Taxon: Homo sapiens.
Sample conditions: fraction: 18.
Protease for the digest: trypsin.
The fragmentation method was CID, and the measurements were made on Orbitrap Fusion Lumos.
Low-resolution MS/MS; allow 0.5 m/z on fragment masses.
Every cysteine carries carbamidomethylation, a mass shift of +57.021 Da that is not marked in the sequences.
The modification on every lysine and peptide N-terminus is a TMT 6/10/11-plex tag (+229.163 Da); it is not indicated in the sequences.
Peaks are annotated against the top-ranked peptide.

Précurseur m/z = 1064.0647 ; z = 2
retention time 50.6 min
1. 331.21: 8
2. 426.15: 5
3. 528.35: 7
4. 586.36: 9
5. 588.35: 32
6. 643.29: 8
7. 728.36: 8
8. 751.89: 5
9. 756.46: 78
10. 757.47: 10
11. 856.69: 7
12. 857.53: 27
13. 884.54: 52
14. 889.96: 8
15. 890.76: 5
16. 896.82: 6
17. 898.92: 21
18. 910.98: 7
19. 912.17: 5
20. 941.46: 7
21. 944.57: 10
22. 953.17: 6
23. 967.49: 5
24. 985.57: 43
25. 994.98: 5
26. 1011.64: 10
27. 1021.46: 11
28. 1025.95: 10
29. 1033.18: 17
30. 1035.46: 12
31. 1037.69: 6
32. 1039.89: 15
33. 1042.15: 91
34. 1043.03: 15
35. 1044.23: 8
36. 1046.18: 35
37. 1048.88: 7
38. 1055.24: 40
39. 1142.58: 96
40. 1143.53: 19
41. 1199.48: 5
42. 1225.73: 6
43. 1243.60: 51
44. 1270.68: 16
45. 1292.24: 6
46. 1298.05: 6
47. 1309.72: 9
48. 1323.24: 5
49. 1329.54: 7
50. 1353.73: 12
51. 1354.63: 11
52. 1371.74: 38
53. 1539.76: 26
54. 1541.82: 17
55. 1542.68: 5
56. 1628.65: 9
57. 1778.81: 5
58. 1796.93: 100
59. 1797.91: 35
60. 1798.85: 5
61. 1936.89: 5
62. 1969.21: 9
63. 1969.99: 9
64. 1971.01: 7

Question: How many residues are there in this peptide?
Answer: Length: 20 residues.

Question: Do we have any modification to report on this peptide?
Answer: No, there is none to report.

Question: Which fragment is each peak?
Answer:
588.35	y6
857.53	y9
944.57	y10
1142.58	y12
1243.60	y13
1371.74	y14
1541.82	y16
1628.65	y17
1796.93	y19
898.92	y19++
331.21	b1
586.36	b4
643.29	b5
884.54	b7
985.57	b8
1270.68	b11
1539.76	b14
1225.73	y13-H2O
1778.81	y19-H2O
889.96	y19-H2O++
967.49	b8-H2O
728.36	a6
756.46	y8 or b6
1353.73	b12-H2O or y14-H2O
1055.24	p-H2O++
1143.53	y12 13C
1542.68	y16 13C
1797.91	y19 13C

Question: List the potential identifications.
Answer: {"TPASGLQTPTSTPAPGSATR": "very high"}

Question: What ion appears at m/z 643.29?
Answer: The m/z 643.29 peak is b5, meaning the first 5 residues (TPASG), charge 1+.